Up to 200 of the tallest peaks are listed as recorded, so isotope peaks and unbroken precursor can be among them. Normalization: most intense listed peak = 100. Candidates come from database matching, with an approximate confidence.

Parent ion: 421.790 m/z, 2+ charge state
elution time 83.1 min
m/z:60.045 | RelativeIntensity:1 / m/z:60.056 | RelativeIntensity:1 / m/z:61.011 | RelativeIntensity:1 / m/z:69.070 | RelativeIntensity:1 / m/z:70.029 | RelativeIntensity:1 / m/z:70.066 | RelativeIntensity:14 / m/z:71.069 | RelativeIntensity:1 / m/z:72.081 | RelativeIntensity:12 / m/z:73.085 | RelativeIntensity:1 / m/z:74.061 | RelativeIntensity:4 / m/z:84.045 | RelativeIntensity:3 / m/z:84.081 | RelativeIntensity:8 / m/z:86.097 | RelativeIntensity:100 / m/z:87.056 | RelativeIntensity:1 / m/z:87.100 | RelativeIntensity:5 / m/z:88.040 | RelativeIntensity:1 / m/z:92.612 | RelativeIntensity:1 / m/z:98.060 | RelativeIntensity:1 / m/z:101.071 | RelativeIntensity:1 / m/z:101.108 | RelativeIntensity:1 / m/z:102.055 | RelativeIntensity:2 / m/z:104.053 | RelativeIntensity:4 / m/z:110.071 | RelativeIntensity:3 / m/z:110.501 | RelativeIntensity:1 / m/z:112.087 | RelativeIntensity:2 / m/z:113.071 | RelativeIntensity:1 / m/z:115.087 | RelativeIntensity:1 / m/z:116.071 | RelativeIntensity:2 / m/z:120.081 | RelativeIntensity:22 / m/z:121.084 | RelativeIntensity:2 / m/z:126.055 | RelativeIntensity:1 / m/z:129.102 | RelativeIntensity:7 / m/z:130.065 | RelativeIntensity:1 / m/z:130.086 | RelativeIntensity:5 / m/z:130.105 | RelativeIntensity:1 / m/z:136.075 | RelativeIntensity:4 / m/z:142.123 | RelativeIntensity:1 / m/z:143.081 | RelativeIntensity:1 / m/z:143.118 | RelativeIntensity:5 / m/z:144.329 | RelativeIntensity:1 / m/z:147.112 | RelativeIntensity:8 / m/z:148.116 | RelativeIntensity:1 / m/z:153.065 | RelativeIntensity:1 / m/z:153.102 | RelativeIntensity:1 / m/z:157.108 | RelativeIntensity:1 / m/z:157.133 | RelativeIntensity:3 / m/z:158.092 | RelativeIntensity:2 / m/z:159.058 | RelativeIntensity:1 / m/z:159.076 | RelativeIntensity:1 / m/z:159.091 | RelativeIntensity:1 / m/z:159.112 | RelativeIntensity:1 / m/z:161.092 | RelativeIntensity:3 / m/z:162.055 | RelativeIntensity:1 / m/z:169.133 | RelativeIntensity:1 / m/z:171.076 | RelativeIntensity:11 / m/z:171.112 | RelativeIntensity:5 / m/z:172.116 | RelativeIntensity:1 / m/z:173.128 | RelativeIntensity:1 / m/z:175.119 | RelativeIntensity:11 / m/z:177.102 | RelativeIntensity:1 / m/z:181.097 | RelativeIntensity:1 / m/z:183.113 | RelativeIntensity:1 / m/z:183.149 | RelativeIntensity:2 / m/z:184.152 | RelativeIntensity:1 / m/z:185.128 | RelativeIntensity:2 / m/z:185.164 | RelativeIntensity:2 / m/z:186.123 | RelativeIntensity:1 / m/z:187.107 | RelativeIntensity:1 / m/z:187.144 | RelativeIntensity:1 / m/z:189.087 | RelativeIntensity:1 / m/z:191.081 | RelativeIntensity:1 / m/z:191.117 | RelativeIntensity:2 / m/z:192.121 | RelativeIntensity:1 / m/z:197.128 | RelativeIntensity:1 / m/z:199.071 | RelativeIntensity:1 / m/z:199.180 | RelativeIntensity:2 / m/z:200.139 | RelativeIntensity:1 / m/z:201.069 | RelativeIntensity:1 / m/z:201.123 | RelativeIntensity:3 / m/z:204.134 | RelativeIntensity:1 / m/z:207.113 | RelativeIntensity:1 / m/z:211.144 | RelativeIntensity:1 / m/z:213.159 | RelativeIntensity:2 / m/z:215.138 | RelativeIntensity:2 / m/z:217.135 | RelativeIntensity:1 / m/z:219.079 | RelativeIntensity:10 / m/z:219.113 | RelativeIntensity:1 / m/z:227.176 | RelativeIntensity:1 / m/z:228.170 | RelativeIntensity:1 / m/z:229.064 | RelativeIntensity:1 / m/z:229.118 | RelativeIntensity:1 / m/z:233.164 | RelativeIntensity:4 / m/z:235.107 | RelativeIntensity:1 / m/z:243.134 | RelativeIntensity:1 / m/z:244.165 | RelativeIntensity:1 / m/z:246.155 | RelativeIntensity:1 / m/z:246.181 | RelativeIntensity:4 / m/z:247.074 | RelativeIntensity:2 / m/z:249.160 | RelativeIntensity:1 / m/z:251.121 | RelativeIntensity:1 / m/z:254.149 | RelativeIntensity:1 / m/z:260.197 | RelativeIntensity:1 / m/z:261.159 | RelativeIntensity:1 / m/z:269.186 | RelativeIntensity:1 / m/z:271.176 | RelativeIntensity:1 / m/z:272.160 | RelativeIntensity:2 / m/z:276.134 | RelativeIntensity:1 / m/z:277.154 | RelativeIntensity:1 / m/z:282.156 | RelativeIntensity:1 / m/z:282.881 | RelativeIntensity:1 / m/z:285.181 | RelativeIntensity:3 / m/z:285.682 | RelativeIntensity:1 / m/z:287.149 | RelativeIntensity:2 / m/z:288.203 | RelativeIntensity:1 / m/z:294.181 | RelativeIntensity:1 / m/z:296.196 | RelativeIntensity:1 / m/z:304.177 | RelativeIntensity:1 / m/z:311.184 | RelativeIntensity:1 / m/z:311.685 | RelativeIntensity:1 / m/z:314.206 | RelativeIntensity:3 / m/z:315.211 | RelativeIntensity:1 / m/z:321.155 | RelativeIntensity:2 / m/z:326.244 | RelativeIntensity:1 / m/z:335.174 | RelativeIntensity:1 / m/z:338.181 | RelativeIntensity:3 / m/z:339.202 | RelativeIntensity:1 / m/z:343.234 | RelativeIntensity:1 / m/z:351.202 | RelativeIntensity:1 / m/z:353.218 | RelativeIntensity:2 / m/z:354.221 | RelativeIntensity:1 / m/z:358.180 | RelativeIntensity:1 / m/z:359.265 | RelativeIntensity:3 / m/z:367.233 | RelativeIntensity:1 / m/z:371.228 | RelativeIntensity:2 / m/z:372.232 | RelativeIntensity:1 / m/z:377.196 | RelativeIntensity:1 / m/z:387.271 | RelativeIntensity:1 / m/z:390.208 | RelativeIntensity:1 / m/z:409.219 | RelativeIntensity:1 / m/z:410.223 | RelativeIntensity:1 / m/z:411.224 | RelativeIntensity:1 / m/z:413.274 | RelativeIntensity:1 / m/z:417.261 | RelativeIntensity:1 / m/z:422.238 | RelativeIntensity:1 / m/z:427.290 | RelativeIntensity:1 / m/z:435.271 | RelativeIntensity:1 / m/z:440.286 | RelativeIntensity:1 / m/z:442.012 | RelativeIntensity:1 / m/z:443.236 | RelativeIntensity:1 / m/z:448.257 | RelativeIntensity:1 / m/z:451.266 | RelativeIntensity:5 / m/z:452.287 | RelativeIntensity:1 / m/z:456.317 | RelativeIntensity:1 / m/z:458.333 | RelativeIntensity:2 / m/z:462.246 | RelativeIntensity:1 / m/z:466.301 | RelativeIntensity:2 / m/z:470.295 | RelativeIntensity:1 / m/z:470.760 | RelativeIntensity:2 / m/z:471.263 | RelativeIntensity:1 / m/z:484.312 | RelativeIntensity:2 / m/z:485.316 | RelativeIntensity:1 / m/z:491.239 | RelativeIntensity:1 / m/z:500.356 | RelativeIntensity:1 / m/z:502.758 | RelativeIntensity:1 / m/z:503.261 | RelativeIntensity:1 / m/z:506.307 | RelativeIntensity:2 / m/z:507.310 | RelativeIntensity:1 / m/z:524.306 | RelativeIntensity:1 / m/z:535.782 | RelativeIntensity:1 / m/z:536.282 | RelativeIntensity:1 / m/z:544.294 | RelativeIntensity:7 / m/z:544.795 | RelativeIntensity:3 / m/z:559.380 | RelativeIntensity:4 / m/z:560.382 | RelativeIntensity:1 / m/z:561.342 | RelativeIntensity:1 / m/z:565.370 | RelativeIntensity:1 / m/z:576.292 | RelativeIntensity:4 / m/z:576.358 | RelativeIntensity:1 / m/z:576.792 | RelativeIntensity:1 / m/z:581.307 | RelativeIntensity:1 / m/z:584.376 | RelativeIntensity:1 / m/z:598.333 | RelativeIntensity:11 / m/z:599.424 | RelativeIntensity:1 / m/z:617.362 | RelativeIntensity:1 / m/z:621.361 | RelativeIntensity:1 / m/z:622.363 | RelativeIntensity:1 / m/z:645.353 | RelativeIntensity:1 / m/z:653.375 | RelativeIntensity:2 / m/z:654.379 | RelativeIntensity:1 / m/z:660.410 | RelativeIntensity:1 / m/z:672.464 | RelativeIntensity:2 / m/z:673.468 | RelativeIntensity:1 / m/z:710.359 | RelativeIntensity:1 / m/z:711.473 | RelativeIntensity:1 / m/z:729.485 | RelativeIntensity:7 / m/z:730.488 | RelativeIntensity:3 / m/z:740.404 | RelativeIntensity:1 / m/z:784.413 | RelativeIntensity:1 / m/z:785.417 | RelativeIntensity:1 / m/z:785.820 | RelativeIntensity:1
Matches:
  LGLTVLVK: very strong
Chemical formula: C40H75N9O10 | Share of listed intensity explained: 48% | Bonds covered: 7 of 7 | Protein: Annexin (anxa14, A0A671VSA4) | Species: Sparus aurata | Residues the ladder does not order: none
Explained peaks:
y(1)	147.112
y(2)	246.181
y(3)	359.265
y(4)	458.333
y(5)	559.380
y(6)	672.464
y(7)	729.485
b(2)	171.112
b(5)	484.312
y(1)-18	129.102
y(1)-17	130.086
y(2)-18	228.170
y(7)-18	711.473
b(2)-18	153.102
b(4)-18	367.233
b(5)-18	466.301
a(2)	143.118
a(5)	456.317
prec-17^2+	413.274
int(TV-28)	173.128
int(TV-18)	183.113
int(VL-28)	185.164
int(LT-28)	187.144
int(LT-18)	197.128
int(TV)	201.123
int(VL)	213.159
int(LT)	215.138
int(GLT-18)	254.149
int(GLT)	272.160
int(LTV-18)	296.196
int(LTV)	314.206
int(GLTV)	371.228
int(LTVL)	427.290
imm. V	72.081
imm. T	74.061
imm. K-17	84.081
imm. L/I	86.097
imm. K	101.108
imm. V iso1	73.085
imm. L/I iso1	87.100
y(1)-18 iso1	130.105
y(1) iso1	148.116
b(2) iso1	172.116
int(LTV) iso1	315.211
int(GLTV) iso1	372.232
b(5) iso1	485.316
y(5) iso1	560.382
y(6) iso1	673.468
y(7) iso1	730.488

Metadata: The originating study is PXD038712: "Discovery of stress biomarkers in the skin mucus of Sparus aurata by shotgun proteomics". Origin (species): Sparus aurata. Sample conditions: material: skin mucus; treatment: hypoxia. Proteins were cut into peptides with trypsin. Note that the instrument was Q Exactive.